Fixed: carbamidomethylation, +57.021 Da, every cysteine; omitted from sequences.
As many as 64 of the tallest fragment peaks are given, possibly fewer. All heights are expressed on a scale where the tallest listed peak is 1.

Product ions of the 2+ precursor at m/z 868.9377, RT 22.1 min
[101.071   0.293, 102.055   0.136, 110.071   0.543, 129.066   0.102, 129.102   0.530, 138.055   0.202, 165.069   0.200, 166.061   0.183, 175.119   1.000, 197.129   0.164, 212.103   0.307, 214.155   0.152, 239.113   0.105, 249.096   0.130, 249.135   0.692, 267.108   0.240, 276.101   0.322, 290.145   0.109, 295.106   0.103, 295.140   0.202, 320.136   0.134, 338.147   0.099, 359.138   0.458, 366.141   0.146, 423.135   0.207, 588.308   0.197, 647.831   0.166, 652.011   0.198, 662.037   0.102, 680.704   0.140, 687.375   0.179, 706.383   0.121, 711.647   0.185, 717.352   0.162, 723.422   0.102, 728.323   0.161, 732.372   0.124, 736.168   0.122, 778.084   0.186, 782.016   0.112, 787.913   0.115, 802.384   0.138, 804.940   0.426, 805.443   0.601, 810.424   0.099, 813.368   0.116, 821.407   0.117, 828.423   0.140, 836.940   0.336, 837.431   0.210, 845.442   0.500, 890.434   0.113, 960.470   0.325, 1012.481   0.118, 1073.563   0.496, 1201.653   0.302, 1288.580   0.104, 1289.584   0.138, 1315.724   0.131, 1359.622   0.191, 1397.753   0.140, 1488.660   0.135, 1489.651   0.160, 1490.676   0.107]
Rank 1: M(ox)QM(ox)LKLDKENAIDR [tentative]; alternatively M(ox)QM(ox)LKLDKENALDR [tentative]
These differ only by I and L, which have the same mass.
Measured neutral mass: 1735.861 Da
Peaks accounted for under the best match: y1 175.119 | y7 845.442 | y9 1073.563 | b3-CH4SO 359.138 | precursor-CH4SO^2 836.940 | y8 960.470 | b2 276.101 | b2-CH4SO 212.103 | y10 1201.653 | imm. Q 101.071 | b3 423.135 | y5 588.308 | y6 717.352 | y7-NH3 828.423 | imm. E 102.055 | y2 290.145

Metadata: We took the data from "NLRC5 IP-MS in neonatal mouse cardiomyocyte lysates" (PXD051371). The sample derives from Mus musculus. The proteins had been digested by trypsin. Fragmentation: HCD; instrument: Q Exactive HF.